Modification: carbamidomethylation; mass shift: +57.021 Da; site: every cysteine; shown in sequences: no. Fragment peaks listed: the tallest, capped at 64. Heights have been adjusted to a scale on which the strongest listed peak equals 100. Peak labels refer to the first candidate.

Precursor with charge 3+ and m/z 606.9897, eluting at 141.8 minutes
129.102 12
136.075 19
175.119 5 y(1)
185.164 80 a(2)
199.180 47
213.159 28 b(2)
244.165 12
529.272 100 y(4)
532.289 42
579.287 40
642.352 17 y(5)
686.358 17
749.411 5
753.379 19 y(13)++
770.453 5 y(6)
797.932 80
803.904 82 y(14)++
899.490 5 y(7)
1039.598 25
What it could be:
* VLTGFDSSLEKIPQER (confidence 90%)
Mods: none
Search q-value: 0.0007
Taxon: Pseudomonas putida
Order not fixed by the main ion series: V1-L2, G4-L9, P13-E15

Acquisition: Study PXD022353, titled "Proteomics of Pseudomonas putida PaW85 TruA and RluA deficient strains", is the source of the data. Sample organism: Pseudomonas putida KT2440. Peptides were generated by digestion with trypsin. MS instrument: LTQ Orbitrap XL.